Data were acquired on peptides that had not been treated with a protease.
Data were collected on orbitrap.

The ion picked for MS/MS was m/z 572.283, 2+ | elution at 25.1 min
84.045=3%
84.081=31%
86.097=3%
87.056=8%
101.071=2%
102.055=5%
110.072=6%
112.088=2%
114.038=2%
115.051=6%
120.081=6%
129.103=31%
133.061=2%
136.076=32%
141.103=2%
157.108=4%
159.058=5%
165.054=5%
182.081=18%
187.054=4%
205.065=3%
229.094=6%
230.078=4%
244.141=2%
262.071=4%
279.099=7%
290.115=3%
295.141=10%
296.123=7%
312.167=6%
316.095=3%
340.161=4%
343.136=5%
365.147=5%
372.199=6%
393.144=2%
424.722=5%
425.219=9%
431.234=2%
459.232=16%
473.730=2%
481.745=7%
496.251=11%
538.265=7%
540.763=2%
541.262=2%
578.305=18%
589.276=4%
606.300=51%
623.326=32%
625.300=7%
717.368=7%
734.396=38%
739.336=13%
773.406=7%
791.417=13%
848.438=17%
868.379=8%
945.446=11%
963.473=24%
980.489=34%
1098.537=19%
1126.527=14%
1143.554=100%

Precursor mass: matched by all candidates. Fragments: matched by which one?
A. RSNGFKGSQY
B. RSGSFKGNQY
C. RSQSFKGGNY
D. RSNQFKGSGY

Choice C, RSQSFKGGNY.

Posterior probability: 0.99
Interpreted peaks:
y1+ 182.081
y2+ 296.123
y5+ 538.265
b2+ 244.141
b3+ 372.199
b4+ 459.232
b5+ 606.300
b6+ 734.396
b7+ 791.417
b8+ 848.438
b8++ 424.722
b9++ 481.745
y2-NH3+ 279.099
y4-NH3+ 393.144
b5-NH3+ 589.276
b5-NH3++ 295.141
b6-NH3+ 717.368
b7-H2O+ 773.406
b9-NH3+ 945.446
a4+ 431.234
a5+ 578.305
prec+ 1143.554
GGN internal 229.094
immonium Q-NH3 84.045
immonium K-NH3 84.081
immonium N 87.056
immonium Q 101.071
immonium R-NH3 112.088
immonium F 120.081
immonium Y 136.076